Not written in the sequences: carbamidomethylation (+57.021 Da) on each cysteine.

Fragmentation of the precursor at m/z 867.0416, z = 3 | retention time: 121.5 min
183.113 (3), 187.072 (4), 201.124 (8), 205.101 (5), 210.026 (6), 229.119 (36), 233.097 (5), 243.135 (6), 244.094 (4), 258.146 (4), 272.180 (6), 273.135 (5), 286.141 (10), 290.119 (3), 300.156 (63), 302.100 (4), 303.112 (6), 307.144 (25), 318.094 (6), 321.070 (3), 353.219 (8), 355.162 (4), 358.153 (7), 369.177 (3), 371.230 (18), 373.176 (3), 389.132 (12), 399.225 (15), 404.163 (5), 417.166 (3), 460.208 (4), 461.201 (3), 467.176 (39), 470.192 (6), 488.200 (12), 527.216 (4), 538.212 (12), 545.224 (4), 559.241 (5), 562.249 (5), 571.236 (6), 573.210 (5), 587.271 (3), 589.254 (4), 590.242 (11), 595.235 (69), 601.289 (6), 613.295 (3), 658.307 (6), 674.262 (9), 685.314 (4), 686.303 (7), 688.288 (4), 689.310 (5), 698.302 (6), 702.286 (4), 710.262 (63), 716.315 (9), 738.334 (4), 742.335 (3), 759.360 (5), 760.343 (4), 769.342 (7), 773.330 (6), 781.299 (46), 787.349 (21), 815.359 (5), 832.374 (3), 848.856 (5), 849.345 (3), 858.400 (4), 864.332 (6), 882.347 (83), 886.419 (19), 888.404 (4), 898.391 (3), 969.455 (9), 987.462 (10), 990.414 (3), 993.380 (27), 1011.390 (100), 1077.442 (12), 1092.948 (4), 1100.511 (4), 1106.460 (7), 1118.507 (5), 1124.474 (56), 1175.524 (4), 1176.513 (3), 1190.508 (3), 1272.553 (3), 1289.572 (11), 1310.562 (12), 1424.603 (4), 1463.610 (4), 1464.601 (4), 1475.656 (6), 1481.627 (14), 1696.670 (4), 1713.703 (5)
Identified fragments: y9 at 1011.39 | y8 at 882.35 | y5 at 595.24 | y6 at 710.26 | b3 at 300.16 | y10 at 1124.47 | y7 at 781.30 | y3 at 467.18 | b2 at 229.12 | y9-H2O at 993.38 | y2 at 307.14 | b8 at 787.35 | b9 at 886.42 | a4 at 371.23 | b4 at 399.23 | y13 at 1481.63 | SDDA internal at 389.13 | y4 at 538.21 | y11 at 1310.56 | b13 at 1289.57 | DAV internal at 286.14 | b10 at 987.46 | b10-H2O at 969.46 | b7 at 716.32 | a2 at 201.12 | b8-H2O at 769.34 | y10-H2O at 1106.46 | GNW internal at 358.15 | b7-H2O at 698.30 | y8-H2O at 864.33 | b14 at 1475.66 | MGN internal at 303.11 | LE internal at 243.14 | b6 at 601.29 | SDD internal at 318.09 | TM internal at 233.10 | b11 at 1118.51 | TMGN internal at 404.16 | y15 at 1713.70 | TM-CO internal at 205.10 | DA internal at 187.07 | b12 at 1175.52 | y13-NH3 at 1464.60 | y13-H2O at 1463.61 | DDA internal at 302.10 | y12 at 1424.60 | AVS internal at 258.15 | ADG internal at 244.09 | y15-NH3 at 1696.67 | CC internal at 321.07 | y2-NH3 at 290.12 | b13-NH3 at 1272.55 | VSDD internal at 417.17
Candidate: LDAVSDDAVTMGNWLETADGACCK [99%]
Mods: only the fixed ones
Elemental formula: C106H167N29O41S3
Error: -0.3 ppm
Explained intensity: 80%
Bonds covered: 20 of 23
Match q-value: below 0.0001
Observed mass: 2598.103 Da
Order not fixed by the main ion series: L1-D2, S5-D6, C23-K24

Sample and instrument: The digest was prepared with trypsin. Tandem mass spectra were obtained on Q Exactive.